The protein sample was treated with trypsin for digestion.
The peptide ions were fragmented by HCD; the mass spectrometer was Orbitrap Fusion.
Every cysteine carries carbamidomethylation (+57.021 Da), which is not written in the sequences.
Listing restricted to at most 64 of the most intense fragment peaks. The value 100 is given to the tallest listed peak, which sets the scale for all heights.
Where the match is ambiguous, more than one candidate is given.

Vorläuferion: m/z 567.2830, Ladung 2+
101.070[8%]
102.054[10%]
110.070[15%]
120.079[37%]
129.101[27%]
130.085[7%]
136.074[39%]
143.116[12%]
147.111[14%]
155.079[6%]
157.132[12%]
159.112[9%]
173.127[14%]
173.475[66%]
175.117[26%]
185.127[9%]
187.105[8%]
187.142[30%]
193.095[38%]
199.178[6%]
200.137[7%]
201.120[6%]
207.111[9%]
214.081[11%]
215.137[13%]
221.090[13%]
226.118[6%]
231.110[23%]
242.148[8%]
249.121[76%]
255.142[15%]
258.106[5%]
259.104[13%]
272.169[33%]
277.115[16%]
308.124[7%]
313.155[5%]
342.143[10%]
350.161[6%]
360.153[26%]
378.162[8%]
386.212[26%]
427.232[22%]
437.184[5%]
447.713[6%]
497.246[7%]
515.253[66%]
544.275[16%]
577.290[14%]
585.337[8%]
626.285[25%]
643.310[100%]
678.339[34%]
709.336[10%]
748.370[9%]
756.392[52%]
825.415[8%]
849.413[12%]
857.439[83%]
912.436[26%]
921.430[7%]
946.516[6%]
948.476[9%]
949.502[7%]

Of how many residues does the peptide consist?
Peptide length = 9 residues.

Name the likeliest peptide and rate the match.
{"EFTLQENPR": 0.99}

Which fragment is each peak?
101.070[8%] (Imm-Q)
102.054[10%] (a1)
110.070[15%] (n/a)
120.079[37%] (Imm-F)
129.101[27%] (n/a)
130.085[7%] (n/a)
136.074[39%] (n/a)
143.116[12%] (n/a)
147.111[14%] (n/a)
155.079[6%] (n/a)
157.132[12%] (n/a)
159.112[9%] (n/a)
173.127[14%] (n/a)
173.475[66%] (n/a)
175.117[26%] (y1)
185.127[9%] (n/a)
187.105[8%] (n/a)
187.142[30%] (int TL-CO)
193.095[38%] (n/a)
199.178[6%] (n/a)
200.137[7%] (n/a)
201.120[6%] (n/a)
207.111[9%] (n/a)
214.081[11%] (n/a)
215.137[13%] (int TL)
221.090[13%] (n/a)
226.118[6%] (n/a)
231.110[23%] (n/a)
242.148[8%] (int LQ)
249.121[76%] (a2)
255.142[15%] (y2-NH3)
258.106[5%] (int QE)
259.104[13%] (b2-H2O)
272.169[33%] (y2)
277.115[16%] (b2)
308.124[7%] (n/a)
313.155[5%] (y5-H2O++)
342.143[10%] (n/a)
350.161[6%] (n/a)
360.153[26%] (b3-H2O)
378.162[8%] (b3)
386.212[26%] (y3)
427.232[22%] (n/a)
437.184[5%] (n/a)
447.713[6%] (n/a)
497.246[7%] (y4-H2O)
515.253[66%] (y4)
544.275[16%] (n/a)
577.290[14%] (n/a)
585.337[8%] (n/a)
626.285[25%] (y5-NH3)
643.310[100%] (y5)
678.339[34%] (n/a)
709.336[10%] (n/a)
748.370[9%] (n/a)
756.392[52%] (y6)
825.415[8%] (n/a)
849.413[12%] (n/a)
857.439[83%] (y7)
912.436[26%] (n/a)
921.430[7%] (n/a)
946.516[6%] (n/a)
948.476[9%] (n/a)
949.502[7%] (n/a)

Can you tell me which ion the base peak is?
The peak at m/z 643.310 comes from y5, that is, the last 5 residues (QENPR), charge 1+.

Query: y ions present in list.
y1, y2, y3, y4, y5, y6 and y7.

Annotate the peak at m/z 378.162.
m/z 378.162 is due to b3, that is, the first 3 residues (EFT), charge 1+.

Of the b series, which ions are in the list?
b2 and b3.